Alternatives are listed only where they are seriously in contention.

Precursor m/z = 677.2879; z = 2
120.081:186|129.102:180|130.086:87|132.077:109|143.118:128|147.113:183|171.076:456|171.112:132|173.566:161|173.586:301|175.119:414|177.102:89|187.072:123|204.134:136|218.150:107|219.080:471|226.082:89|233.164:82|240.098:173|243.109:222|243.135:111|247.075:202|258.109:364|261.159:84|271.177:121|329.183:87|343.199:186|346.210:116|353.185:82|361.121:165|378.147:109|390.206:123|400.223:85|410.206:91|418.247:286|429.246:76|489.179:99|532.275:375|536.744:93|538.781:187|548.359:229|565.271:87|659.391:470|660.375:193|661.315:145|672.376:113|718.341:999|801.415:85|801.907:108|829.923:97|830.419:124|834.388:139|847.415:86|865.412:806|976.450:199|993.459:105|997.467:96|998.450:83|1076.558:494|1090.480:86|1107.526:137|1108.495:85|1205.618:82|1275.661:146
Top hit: DMNQFGEGEQAK
Est. probability: 99%
Theoretical neutral mass: 1352.5667 Da
Intensity explained: 39%
Source protein: Vigilin (Hdlbp, Q8VDJ3)
Protein positions: 91-102
Protein's organism: Mus musculus
Residues whose order the peaks leave open: D1-M2, G8-E9
Labelled peaks:
- 120.081: Imm-F
- 129.102: y1-H2O
- 130.086: y1-NH3
- 147.113: y1
- 218.150: y2
- 219.080: a2
- 247.075: b2
- 329.183: y3-NH3
- 346.210: y3
- 361.121: b3
- 489.179: b4
- 532.275: y5
- 661.315: y6
- 718.341: y7
- 865.412: y8
- 976.450: y9-NH3
- 993.459: y9
- 1090.480: y10-NH3
- 1107.526: y10

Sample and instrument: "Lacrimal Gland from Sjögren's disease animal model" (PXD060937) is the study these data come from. The sample originates from Mus musculus. Experimental condition: material: lacrimal gland; strain: BALB/c; health: healthy control; time: 38 weeks of age; extract: urea lysate, S-Trap tryptic digest. Proteins were subjected to digestion with trypsin. Mass spectrometer: Orbitrap Fusion ETD. Fragmentation method: HCD.